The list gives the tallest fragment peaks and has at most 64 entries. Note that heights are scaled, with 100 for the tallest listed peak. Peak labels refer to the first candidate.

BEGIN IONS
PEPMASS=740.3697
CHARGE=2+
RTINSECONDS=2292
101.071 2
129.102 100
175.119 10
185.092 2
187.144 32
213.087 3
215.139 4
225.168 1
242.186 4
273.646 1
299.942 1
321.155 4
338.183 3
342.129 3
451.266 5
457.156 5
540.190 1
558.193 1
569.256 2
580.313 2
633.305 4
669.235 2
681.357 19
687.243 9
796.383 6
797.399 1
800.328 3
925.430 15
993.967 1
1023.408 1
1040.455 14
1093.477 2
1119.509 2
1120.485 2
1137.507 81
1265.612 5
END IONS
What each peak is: y1 +R 175.119; y2 +Y 338.183; y3 +I 451.266; y4 +E 580.313; y5 +T 681.357; y6 +D 796.383; y7 +E 925.430; y8 +D 1040.455; y9 +P 1137.507; y9++ 569.256; y10 +K 1265.612; y10++ 633.305; b2 +TL 215.139; y2-NH3 321.155; y9-NH3 1120.485; a2 187.144; internal PD-CO 185.092; internal PD 213.087; internal LK 242.186; internal PDE 342.129; internal PDED 457.156; internal PDEDTE 687.243
Assignment: TLKPDEDTEIYR (prob. 99%)
Formula: C64H102N16O24; Error: -0.3 ppm; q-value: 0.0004; Protein: NADH-quinone oxidoreductase subunit C/D (nuoCD, D4GVF7); Species: Haloferax volcanii; Measured neutral mass: 1478.725 Da; Order taken from the database: T1-L2

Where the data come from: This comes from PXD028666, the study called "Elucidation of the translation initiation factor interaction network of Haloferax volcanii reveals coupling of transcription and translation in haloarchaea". The sample derives from Haloferax volcanii. Sample conditions: material: cytoplasmic extract, nickel affinity eluate; extract: His6-tag co-affinity isolation, tryptic digest. Enzymatic digestion was performed using trypsin. MS2 spectra: HCD, acquired on LTQ Orbitrap Velos.